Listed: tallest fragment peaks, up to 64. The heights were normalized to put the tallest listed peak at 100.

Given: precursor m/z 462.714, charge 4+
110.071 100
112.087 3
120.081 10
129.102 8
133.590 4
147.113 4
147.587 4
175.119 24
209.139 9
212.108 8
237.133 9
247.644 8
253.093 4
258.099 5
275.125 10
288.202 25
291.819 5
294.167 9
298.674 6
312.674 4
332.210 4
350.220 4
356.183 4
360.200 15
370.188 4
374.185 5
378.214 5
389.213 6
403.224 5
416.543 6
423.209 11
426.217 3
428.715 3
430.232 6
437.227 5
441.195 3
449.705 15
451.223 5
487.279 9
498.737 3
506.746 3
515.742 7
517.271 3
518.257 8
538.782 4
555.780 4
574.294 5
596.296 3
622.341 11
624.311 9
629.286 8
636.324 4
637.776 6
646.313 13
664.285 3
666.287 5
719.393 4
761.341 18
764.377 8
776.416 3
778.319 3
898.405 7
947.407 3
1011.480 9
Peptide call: RHEVNQHEEDGNDLR, probability 99%
Modifications: none
Elemental formula: C73H114N28O29
Explained intensity: 44%
Backbone bonds with an ion: 11 of 14
Precursor neutral mass: 1846.827 Da
Stretches of unproven order: R1-H2, V4-N5, E9-D10
Fragment ions:
ion	m/z
y1	175.119
y2	288.202
y3	403.224
y4	517.271
y5	574.294
y8	947.407
b2	294.167
b2^2	147.587
b3	423.209
b3^2	212.108
b5	636.324
b6	764.377
b7^2	451.223
b8^2	515.742
b10^2	637.776
b11^2	666.287
imm(H)	110.071
imm(R-NH3)	112.087
Probably mixed in: M(ox)GPPVGGHR (2+, m/z 462.23): y4 426.217, y6 622.341, y7 719.393, y8 776.416

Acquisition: The origin of the sample is Mus musculus. Digestion: trypsin. Instrument: Orbitrap Exploris 480; fragmentation: HCD.